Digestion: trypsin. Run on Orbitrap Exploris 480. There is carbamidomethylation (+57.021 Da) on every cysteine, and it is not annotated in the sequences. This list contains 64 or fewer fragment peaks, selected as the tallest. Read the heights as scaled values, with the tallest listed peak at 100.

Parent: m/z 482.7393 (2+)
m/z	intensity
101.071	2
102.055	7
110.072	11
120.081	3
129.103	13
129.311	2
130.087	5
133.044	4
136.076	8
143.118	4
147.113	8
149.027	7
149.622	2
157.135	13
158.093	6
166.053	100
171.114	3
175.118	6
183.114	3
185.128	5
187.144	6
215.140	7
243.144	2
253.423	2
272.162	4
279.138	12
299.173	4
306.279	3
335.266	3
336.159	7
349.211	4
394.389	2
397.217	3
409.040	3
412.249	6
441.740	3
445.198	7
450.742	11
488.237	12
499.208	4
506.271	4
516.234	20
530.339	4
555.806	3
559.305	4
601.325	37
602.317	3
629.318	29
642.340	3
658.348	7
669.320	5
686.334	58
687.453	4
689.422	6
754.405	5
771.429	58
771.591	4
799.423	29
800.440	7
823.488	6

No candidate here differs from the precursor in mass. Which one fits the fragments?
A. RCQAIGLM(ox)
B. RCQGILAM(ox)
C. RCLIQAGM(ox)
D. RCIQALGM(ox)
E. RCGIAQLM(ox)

The answer is A, RCQAIGLM(ox). Matches among the b and y ions: 8 for A, 3 for B, 3 for C, 4 for D and 4 for E.

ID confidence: 0.99
Identified fragments: [(101.071, "imm. Q"), (102.055, "y1-CH4SO"), (133.044, "imm. C(cam)"), (143.118, "int IG-CO"), (157.135, "int AI-CO"), (166.053, "y1"), (171.114, "int IG"), (185.128, "int AI"), (215.140, "y2-CH4SO"), (272.162, "y3-CH4SO"), (279.138, "y2"), (336.159, "y3"), (445.198, "b3"), (450.742, "parent-CH4SO²⁺"), (488.237, "a4"), (499.208, "b4-NH3"), (516.234, "b4"), (601.325, "a5"), (629.318, "b5"), (658.348, "a6"), (669.320, "b6-NH3"), (686.334, "b6"), (771.429, "a7"), (799.423, "b7")]